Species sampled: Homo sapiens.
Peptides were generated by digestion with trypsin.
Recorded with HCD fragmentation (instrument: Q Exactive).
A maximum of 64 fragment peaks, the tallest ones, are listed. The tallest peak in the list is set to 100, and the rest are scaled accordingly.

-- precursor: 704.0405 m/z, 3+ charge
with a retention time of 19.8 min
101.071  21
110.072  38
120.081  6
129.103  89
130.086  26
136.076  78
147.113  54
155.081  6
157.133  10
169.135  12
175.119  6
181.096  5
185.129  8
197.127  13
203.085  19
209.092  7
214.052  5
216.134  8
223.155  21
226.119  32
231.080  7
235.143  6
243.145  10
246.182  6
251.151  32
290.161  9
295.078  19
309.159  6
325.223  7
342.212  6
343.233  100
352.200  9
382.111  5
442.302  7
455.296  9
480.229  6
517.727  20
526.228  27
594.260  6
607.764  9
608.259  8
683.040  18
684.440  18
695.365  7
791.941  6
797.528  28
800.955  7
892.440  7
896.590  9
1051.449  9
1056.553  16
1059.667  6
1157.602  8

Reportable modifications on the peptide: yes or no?
Yes, modified as follows: oxidation on M1 and oxidation on M2.

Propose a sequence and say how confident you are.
{"M(ox)M(ox)SKPQTSGAYVLNKVPVK": "very strong"}

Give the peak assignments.
m/z 147.113: y1
m/z 246.182: y2
m/z 343.233: y3
m/z 442.302: y4
m/z 684.440: y6
m/z 797.528: y7
m/z 896.590: y8
m/z 1059.667: y9
m/z 800.955: y15 2+
m/z 295.078: b2
m/z 382.111: b3
m/z 1051.449: b10
m/z 526.228: b10 2+
m/z 607.764: b11 2+
m/z 129.103: y1-H2O
m/z 130.086: y1-NH3
m/z 325.223: y3-H2O
m/z 791.941: y15-H2O 2+
m/z 231.080: b2-CH4SO
m/z 517.727: b10-NH3 2+
m/z 169.135: internal-VP-CO
m/z 197.127: internal-VP
m/z 216.134: internal-SK
m/z 226.119: internal-PQ
m/z 243.145: internal-NK
m/z 342.212: internal-NKV
m/z 455.296: internal-VLNK
m/z 101.071: immonium Q
m/z 136.076: immonium Y

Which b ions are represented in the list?
b2, b3, b10 and b11.

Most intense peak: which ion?
The peak at m/z 343.233 is assigned to y3, which represents the last 3 residues (PVK), charge 1+.

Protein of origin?
RNA-binding protein 27 (RBM27, Q9P2N5), residues 731 to 749.